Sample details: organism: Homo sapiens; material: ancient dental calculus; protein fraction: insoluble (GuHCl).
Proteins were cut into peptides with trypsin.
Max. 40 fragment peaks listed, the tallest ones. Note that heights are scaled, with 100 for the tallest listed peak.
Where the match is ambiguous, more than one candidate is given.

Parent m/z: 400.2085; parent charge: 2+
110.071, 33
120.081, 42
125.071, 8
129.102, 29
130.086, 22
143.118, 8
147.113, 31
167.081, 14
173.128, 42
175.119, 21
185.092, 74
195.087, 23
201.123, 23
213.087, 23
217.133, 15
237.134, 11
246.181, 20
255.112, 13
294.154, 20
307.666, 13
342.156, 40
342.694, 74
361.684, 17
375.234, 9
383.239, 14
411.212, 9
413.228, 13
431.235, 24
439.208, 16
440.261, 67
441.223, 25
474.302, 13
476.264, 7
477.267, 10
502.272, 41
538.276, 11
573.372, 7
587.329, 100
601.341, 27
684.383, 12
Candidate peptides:
1) DPFGHVK | very strong
PTMs: none
Molecular formula: C37H54N10O10
Theoretical neutral mass: 798.4024 Da
Bond coverage: 6 of 6
Ion assignments: 147.113 -> y1+ | 246.181 -> y2+ | 383.239 -> y3+ | 440.261 -> y4+ | 587.329 -> y5+ | 684.383 -> y6+ | 342.694 -> y6++ | 213.087 -> b2+ | 129.102 -> y1-H2O+ | 130.086 -> y1-NH3+ | 185.092 -> a2+ | 195.087 -> int(GH) | 237.134 -> int(HV) | 294.154 -> int(GHV) | 342.156 -> int(FGH) | 439.208 -> int(PFGH) | 441.223 -> int(FGHV) | 538.276 -> int(PFGHV) | 110.071 -> immonium H | 120.081 -> immonium F